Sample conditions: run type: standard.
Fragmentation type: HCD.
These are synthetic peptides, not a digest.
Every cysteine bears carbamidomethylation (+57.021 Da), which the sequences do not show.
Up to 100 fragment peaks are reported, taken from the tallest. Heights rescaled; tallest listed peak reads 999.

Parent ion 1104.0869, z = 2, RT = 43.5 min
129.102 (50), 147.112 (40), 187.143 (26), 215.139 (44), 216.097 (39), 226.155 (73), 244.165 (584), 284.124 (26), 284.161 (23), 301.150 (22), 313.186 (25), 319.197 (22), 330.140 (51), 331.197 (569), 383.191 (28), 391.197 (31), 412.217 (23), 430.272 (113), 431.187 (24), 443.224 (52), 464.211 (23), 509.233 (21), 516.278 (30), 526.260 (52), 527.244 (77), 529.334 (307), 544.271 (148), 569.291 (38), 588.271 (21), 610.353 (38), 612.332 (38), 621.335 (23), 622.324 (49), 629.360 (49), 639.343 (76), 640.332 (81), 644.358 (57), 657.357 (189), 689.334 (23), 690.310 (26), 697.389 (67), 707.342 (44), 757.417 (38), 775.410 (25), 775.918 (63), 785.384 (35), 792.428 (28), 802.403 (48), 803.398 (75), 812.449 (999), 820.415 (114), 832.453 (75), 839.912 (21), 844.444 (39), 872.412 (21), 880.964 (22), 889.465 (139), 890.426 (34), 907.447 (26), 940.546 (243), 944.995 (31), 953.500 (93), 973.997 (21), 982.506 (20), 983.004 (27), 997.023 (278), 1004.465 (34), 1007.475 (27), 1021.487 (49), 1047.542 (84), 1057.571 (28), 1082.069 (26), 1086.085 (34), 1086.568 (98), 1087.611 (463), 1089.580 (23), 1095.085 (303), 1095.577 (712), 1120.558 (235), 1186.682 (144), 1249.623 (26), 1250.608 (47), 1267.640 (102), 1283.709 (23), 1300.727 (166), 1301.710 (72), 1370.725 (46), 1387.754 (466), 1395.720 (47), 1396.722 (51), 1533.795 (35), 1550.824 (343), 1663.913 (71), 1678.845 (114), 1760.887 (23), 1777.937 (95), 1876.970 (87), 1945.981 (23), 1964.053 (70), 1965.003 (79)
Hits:
1. LTSQNLYSNVFKPADVVSPK | 0.99
PTMs: none; Chemical formula: C100H159N25O31; Monoisotopic mass: 2206.1634 Da; Cleavages seen: 17 of 19; Order not shown by the fragments: Q4-N5, P13-A14
Matched peaks: {"y1": 147.112, "y2": 244.165, "y3": 331.197, "y4": 430.272, "y5": 529.334, "y6": 644.358, "y8": 812.449, "y9": 940.546, "y10": 1087.611, "y11": 1186.682, "y12": 1300.727, "y13": 1387.754, "y14": 1550.824, "y14^2": 775.918, "y15": 1663.913, "y15^2": 832.453, "y17^2": 953.500, "y18^2": 997.023, "y19^2": 1047.542, "b2": 215.139, "b5": 544.271, "b6": 657.357, "b7": 820.415, "b8": 907.447, "b9": 1021.487, "b10": 1120.558, "b11": 1267.640, "b12": 1395.720, "b15": 1678.845, "b15^2": 839.912, "b16": 1777.937, "b16^2": 889.465, "b17": 1876.970, "b18^2": 982.506, "y1-H2O": 129.102, "y2-H2O": 226.155, "y3-H2O": 313.186, "y7-H2O": 697.389, "y12-NH3": 1283.709, "y13-NH3": 1370.725, "y14-NH3": 1533.795, "y17-NH3^2": 944.995, "b3-H2O": 284.161, "b4-H2O": 412.217, "b5-H2O": 526.260, "b5-NH3": 527.244, "b6-H2O": 639.343, "b6-NH3": 640.332, "b7-H2O": 802.403, "b7-NH3": 803.398, "b8-NH3": 890.426, "b9-NH3": 1004.465, "b11-H2O": 1249.623, "b11-NH3": 1250.608, "b16-NH3": 1760.887, "b18-H2O": 1945.981, "b18-NH3^2": 973.997, "a2": 187.143, "a5": 516.278, "a6": 629.360, "a7": 792.428, "precursor-H2O^2": 1095.085, "precursor-NH3^2": 1095.577, "internal SQ": 216.097, "internal PAD": 284.124, "internal SNV": 301.150, "internal SQN": 330.140, "internal PADV": 383.191, "internal NLY": 391.197, "internal TSQN": 431.187, "internal SQNL": 443.224, "internal YSNV": 464.211, "internal PADVVS": 569.291, "b18^2 13C": 983.004, "b12 13C": 1396.722}